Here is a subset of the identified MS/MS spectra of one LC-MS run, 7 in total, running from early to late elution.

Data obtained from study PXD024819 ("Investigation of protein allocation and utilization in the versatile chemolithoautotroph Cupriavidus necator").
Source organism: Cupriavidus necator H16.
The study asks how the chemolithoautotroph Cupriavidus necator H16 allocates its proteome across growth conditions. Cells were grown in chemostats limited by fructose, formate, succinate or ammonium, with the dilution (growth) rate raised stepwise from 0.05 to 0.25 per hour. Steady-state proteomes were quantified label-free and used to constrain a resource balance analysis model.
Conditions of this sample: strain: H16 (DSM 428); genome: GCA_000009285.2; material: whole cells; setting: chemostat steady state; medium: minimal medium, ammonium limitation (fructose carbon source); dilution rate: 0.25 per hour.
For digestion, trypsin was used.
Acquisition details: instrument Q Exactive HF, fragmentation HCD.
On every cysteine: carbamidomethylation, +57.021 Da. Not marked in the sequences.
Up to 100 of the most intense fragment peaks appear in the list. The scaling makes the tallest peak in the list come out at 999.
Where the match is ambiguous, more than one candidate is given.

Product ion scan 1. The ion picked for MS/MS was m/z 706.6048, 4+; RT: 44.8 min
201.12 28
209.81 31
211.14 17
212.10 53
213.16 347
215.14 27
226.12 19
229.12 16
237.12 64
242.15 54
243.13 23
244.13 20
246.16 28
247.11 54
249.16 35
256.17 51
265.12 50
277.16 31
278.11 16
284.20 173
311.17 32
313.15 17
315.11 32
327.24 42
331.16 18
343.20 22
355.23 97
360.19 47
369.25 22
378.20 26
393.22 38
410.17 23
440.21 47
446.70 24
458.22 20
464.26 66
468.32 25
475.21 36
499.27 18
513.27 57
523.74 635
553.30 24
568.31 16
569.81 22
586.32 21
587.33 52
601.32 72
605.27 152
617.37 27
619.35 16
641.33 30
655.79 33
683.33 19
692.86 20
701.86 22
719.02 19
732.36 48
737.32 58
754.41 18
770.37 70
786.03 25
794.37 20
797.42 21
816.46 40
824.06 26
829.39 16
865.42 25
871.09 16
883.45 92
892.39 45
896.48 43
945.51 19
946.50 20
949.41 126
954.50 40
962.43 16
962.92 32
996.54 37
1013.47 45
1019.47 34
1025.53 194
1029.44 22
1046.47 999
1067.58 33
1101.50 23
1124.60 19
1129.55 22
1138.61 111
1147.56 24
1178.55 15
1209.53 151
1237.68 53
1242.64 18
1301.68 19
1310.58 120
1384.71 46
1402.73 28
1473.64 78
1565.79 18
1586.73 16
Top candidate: IVAALSDKPNVEIYTYPGCMHAFAR [highly likely, 95%]
Formula: C127H195N33O36S2
Mass error: +0.6 ppm
Matched intensity: 73%
Backbone bonds with an ion: 17 of 24
Precursor neutral mass: 2822.390 Da
Order not fixed by the main ion series: I1-V2, S6-K8, P9-E12, A24-R25
Ions assigned:
201.12 int LS
212.10 int PN
213.16 b2+
215.14 int EI-CO
229.12 int VE
237.12 int YT-CO
242.15 int VAA
243.13 int EI
244.13 int DK
246.16 y2+
247.11 int YT-H2O
249.16 int IY-CO
256.17 int AAL
265.12 int YT
277.16 int IY
284.20 b3+
311.17 int PNV
313.15 int SDK-H2O
315.11 int PGC
327.24 a4+
331.16 int SDK
343.20 int AALS
355.23 b4+
360.19 int IYT-H2O
378.20 int IYT
393.22 y3+
440.21 int PNVE
446.70 y7++
464.26 y4+
468.32 b5+
475.21 y8++
523.74 y9++
553.30 int PNVEI
601.32 y5+
605.27 y10++
619.35 b12++
655.79 y11++
732.36 y6+
737.32 y12++
786.03 y20+++
871.09 y23+++
892.39 y7+
949.41 y8+
1013.47 y17++
1029.44 y9-NH3+
1046.47 y9+
1178.55 y20++
1209.53 y10+
1237.68 b12+
1310.58 y11+
1473.64 y12+
1586.73 y13+

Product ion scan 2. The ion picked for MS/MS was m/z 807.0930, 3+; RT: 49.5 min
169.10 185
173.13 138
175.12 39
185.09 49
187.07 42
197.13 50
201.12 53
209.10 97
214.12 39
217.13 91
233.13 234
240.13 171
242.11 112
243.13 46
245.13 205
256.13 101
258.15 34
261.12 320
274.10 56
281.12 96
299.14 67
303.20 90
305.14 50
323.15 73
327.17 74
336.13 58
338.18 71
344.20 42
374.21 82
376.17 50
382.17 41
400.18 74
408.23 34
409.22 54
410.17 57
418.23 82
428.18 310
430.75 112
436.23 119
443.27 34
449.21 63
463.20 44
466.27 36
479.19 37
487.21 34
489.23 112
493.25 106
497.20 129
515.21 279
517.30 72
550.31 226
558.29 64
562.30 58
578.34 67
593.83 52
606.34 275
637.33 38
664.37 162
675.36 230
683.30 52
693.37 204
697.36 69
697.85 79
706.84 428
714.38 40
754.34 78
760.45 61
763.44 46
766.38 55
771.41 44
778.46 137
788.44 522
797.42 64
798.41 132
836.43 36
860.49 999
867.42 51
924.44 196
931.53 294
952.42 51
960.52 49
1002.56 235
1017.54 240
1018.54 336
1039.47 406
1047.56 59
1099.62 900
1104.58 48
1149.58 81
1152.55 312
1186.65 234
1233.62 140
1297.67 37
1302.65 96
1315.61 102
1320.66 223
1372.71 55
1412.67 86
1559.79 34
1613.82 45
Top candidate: HANIGISLPGSGESPAAPVFVDGVK [almost certain, 99%]
Formula: C108H171N29O34
Mass error: +1.2 ppm
Matched intensity: 62%
Backbone bonds with an ion: 20 of 24
Precursor neutral mass: 2418.257 Da
Order not fixed by the main ion series: H1-A2, P9-G10, G23-K25
Ions assigned:
169.10 int PA
173.13 int IS-CO
185.09 int SP
187.07 int GE
197.13 int PV
201.12 int IS
209.10 b2+
240.13 int PAA
242.11 int PGS
256.13 int SPA
258.15 int GIS
274.10 int SGE
299.14 int PGSG
303.20 y3+
305.14 b3-H2O+
323.15 b3+
327.17 int SPAA
338.18 b7-H2O++
344.20 int PVF
408.23 a4+
418.23 y4+
428.18 int PGSGE
430.75 y8++
436.23 b4+
443.27 int PVFV
466.27 y9++
493.25 b5+
515.21 int PGSGES
517.30 y5+
550.31 y11++
558.29 int PVFVD
578.34 a6+
593.83 y12++
606.34 b6+
664.37 y6+
675.36 b7-H2O+
693.37 b7+
763.44 y7+
788.44 b8-H2O+
798.41 y17-H2O++
860.49 y8+
931.53 y9+
960.52 b10+
1002.56 y10+
1047.56 b11+
1099.62 y11+
1104.58 b12+
1186.65 y12+
1233.62 b13+
1302.65 b14-H2O+
1320.66 b14+
1372.71 y14+
1559.79 b17+
1613.82 y17+

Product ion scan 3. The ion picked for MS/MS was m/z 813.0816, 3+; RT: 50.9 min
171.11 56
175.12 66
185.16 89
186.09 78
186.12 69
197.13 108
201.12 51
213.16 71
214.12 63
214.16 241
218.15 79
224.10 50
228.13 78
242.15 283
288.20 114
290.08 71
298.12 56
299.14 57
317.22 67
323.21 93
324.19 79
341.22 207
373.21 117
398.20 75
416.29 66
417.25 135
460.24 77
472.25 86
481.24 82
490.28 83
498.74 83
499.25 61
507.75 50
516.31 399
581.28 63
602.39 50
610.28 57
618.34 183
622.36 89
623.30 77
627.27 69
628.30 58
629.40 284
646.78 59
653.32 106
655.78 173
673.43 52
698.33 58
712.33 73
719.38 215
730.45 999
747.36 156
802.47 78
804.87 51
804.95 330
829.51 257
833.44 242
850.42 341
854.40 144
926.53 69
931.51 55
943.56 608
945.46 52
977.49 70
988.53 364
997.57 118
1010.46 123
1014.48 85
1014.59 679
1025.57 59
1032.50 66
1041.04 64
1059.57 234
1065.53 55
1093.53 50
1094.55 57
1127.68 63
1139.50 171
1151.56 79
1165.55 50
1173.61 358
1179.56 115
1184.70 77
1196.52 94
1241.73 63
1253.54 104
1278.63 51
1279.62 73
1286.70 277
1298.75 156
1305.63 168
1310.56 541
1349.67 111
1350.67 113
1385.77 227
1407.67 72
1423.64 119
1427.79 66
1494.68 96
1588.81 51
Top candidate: RYGLQTMCEGGGLANVTIVERL [almost certain, 99%]
Formula: C103H173N31O33S2
Mass error: -1.0 ppm
Matched intensity: 57%
Backbone bonds with an ion: 17 of 21
Precursor neutral mass: 2436.223 Da
Order not fixed by the main ion series: R1-L4, R21-L22
Ions assigned:
171.11 int GL
185.16 int IV-CO
186.09 int AN
186.12 int NV-CO
201.12 int VT
213.16 int IV
214.12 int NV
214.16 int LQ-CO
228.13 int GGL
242.15 int LQ
288.20 y2+
290.08 int CE
417.25 y3+
490.28 b4+
516.31 y4+
618.34 b5+
627.27 b11++
629.40 y5+
646.78 b12-H2O++
655.78 b12++
712.33 b13++
719.38 b6+
730.45 y6+
804.87 b15++
829.51 y7+
850.42 b7+
854.40 b16++
926.53 y8-NH3+
943.56 y8+
997.57 y9-NH3+
1010.46 b8+
1014.59 y9+
1127.68 y10+
1139.50 b9+
1184.70 y11+
1196.52 b10+
1241.73 y12+
1253.54 b11+
1298.75 y13+
1310.56 b12+
1423.64 b13+
1427.79 y14+
1494.68 b14+

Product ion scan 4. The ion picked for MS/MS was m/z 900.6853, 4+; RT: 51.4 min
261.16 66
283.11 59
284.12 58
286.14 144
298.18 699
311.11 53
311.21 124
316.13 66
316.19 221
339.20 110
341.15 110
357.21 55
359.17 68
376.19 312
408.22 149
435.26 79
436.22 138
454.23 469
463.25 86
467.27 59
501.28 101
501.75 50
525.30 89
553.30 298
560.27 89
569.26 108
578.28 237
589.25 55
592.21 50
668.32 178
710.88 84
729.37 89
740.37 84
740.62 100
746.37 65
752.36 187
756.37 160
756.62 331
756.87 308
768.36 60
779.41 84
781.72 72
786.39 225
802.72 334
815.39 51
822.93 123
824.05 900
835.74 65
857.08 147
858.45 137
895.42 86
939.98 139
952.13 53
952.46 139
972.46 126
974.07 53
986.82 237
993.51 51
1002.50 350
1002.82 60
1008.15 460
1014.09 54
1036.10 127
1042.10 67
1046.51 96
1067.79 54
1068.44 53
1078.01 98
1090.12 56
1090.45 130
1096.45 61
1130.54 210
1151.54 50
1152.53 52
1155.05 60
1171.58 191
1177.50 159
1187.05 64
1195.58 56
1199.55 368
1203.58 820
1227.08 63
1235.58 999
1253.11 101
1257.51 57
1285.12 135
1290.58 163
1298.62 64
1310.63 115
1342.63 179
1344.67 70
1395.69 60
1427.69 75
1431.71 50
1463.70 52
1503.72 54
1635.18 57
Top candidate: TTLFDPAGLDVPAM(ox)M(ox)EYASHSGTIEGFRGEVLR [almost certain, 99%]
Formula: C157H243N41O52S2
Mass error: +1.4 ppm
Matched intensity: 56%
Backbone bonds with an ion: 16 of 32
Precursor neutral mass: 3598.712 Da
Order not fixed by the main ion series: T1-L3, P6-A7, G8-L9, M15-E16, S21-E25, G26-R33
Ions assigned:
284.12 int DPA
286.14 int GLD
298.18 b3-H2O+
316.13 int PAM(ox)
316.19 b3+
339.20 int PAGL
341.15 int DPAG
376.19 int LFD
435.26 a4+
454.23 int PAGLD
463.25 b4+
467.27 y8++
553.30 int PAGLDV
560.27 b5-H2O+
578.28 b5+
592.21 int PAM(ox)M(ox)E
710.88 y13++
746.37 b7+
779.41 y14++
822.93 y15++
824.05 y22+++
857.08 y23+++
858.45 y16++
895.42 y24+++
939.98 y17++
952.13 y26+++
952.46 y26+++ 13C
1008.15 y28+++
1078.01 y19++
1151.54 y20++
1155.05 y21-CH4SO++
1187.05 y21++
1203.58 y22-CH4SO++
1227.08 y22-NH3++
1235.58 y22++
1253.11 y23-CH4SO++
1285.12 y23++
1310.63 y24-CH4SO++
1342.63 y24++
1395.69 y26-CH4SO++
1427.69 y26++

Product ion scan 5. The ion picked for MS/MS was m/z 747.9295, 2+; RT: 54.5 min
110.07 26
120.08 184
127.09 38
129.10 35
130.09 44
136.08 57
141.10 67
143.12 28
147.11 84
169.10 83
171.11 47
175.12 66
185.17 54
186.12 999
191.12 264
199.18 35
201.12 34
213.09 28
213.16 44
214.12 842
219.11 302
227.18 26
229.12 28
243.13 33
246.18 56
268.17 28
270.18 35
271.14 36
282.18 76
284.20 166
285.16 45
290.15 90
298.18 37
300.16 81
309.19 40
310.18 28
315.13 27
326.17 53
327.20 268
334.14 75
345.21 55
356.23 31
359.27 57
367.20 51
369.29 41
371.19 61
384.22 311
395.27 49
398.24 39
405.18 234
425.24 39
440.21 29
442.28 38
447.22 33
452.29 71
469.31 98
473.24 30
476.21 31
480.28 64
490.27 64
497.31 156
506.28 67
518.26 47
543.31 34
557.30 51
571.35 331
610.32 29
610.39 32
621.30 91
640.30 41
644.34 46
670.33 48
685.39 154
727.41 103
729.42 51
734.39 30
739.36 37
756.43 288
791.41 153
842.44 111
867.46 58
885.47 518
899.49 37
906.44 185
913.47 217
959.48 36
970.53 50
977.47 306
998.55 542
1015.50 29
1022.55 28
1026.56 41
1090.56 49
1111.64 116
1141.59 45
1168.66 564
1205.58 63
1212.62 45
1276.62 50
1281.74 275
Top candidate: NVLGLIEANPDLVK [almost certain, 99%]
Formula: C67H115N17O21
Mass error: -0.6 ppm
Matched intensity: 60%
Backbone bonds with an ion: 11 of 13
Precursor neutral mass: 1493.844 Da
Order not fixed by the main ion series: N1-V2, P10-D11
Ions assigned:
129.10 y1-H2O+
130.09 y1-NH3+
143.12 int LG-CO
147.11 y1+
171.11 int LG
185.17 int VL-CO
186.12 a2+
199.18 int LI-CO
201.12 int DL-CO
213.09 int PD
213.16 int VL
214.12 b2+
227.18 int LI
229.12 int DL
243.13 int IE
246.18 y2+
270.18 int VLG
284.20 int LGL
309.19 b3-H2O+
310.18 b3-NH3+
315.13 int EAN
326.17 int PDL
327.20 b3+
356.23 a4+
359.27 y3+
367.20 b4-NH3+
384.22 b4+
425.24 int PDLV
440.21 int NPDL
469.31 a5+
480.28 b5-NH3+
497.31 b5+
571.35 y5+
610.39 b6+
685.39 y6+
756.43 y7+
867.46 y8-H2O+
885.47 y8+
998.55 y9+
1111.64 y10+
1168.66 y11+
1281.74 y12+

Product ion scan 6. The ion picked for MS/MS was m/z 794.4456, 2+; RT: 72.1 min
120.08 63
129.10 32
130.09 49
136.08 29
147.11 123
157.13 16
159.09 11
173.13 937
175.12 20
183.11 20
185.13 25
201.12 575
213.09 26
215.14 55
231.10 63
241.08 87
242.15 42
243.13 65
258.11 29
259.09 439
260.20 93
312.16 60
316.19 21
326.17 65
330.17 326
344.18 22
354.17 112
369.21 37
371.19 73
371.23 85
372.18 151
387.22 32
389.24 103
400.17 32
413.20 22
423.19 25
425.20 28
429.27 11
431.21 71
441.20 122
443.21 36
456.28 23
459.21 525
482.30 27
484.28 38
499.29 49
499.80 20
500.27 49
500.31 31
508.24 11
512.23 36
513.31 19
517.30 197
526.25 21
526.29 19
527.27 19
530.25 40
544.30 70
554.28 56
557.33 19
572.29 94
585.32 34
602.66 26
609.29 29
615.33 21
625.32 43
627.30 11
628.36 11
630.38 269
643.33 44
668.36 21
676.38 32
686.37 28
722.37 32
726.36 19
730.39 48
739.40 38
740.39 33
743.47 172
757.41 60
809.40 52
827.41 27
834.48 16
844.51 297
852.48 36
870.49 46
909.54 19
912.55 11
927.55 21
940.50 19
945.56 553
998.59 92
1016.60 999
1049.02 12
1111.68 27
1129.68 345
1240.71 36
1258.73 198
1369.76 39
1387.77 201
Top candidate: SIEEIATTILQEIK [almost certain, 99%]
Formula: C70H122N16O25
Mass error: -0.0 ppm
Matched intensity: 87%
Backbone bonds with an ion: 12 of 13
Precursor neutral mass: 1586.877 Da
Order not fixed by the main ion series: S1-I2
Ions assigned:
129.10 y1-H2O+
130.09 y1-NH3+
147.11 y1+
157.13 int IA-CO
173.13 a2+
183.11 b2-H2O+
185.13 int IA
201.12 b2+
215.14 int TI
231.10 int EE-CO
241.08 int EE-H2O
242.15 int LQ
243.13 int IE
258.11 int QE
259.09 int EE
260.20 y2+
312.16 b3-H2O+
316.19 int TTI
330.17 b3+
354.17 int IEE-H2O
371.19 int LQE
371.23 y3-H2O+
372.18 int IEE
387.22 int IATT
389.24 y3+
429.27 int TTIL
431.21 a4+
441.20 b4-H2O+
443.21 int EEIA
456.28 int TILQ
459.21 b4+
484.28 int ILQE
499.29 y4-H2O+
499.80 y9-H2O++
500.27 y4-NH3+
517.30 y4+
544.30 a5+
554.28 b5-H2O+
572.29 b5+
615.33 a6+
625.32 b6-H2O+
630.38 y5+
643.33 b6+
726.36 b7-H2O+
743.47 y6+
827.41 b8-H2O+
844.51 y7+
927.55 y8-H2O+
940.50 b9-H2O+
945.56 y8+
998.59 y9-H2O+
1016.60 y9+
1111.68 y10-H2O+
1129.68 y10+
1240.71 y11-H2O+
1258.73 y11+
1369.76 y12-H2O+
1387.77 y12+

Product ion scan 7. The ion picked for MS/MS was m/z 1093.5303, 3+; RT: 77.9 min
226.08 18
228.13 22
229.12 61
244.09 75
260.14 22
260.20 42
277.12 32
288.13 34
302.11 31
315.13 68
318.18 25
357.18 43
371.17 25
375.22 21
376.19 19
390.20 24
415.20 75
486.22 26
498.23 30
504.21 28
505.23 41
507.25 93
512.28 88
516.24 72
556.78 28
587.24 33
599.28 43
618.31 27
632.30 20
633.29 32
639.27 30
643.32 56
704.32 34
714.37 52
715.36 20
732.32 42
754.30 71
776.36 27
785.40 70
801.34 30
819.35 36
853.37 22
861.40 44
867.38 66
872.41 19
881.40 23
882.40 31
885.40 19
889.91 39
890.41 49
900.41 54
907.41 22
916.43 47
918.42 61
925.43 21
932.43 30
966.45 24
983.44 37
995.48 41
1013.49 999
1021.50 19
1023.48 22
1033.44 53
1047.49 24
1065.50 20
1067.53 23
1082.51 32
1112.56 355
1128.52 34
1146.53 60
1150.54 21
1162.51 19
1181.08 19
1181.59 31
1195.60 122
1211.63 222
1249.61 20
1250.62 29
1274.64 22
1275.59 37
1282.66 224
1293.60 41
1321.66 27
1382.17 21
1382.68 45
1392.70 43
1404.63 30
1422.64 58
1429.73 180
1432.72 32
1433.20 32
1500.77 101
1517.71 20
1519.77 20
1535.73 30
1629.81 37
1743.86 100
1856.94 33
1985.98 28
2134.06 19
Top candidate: LDWTTDSVDLFEINEAFAVVPMAAMHDLK [almost certain, 99%]
Formula: C148H224N34O46S2
Mass error: +0.5 ppm
Matched intensity: 77%
Backbone bonds with an ion: 24 of 28
Precursor neutral mass: 3277.569 Da
Order not fixed by the main ion series: L1-D2, T5-D6, L28-K29
Ions assigned:
226.08 int NE-H2O
228.13 int IN
229.12 b2+
244.09 int NE
260.14 int WT-CO
260.20 y2+
277.12 int FE
288.13 int WT
302.11 int DW
315.13 int NEA
318.18 int FAV
357.18 int EIN
371.17 int PMAA
375.22 y3+
376.19 int DLF
390.20 int LFE
415.20 b3+
486.22 int EINE
498.23 b4-H2O+
504.21 int DWTT
505.23 int DLFE
507.25 y9++
512.28 y4+
516.24 b4+
556.78 y10++
599.28 b5-H2O+
639.27 int PMAAMH
643.32 y5+
704.32 a6+
732.32 b6+
785.40 y7+
801.34 b7-H2O+
819.35 b7+
900.41 b8-H2O+
916.43 y8+
918.42 b8+
995.48 y9-H2O+
1013.49 y9+
1033.44 b9+
1112.56 y10+
1128.52 b10-H2O+
1146.53 b10+
1181.08 y21++
1181.59 y21++ 13C
1211.63 y11+
1275.59 b11-H2O+
1282.66 y12+
1293.60 b11+
1382.17 y25++
1382.68 y25++ 13C
1404.63 b12-H2O+
1422.64 b12+
1429.73 y13+
1500.77 y14+
1517.71 b13-H2O+
1535.73 b13+
1629.81 y15+
1743.86 y16+
1856.94 y17+
1985.98 y18+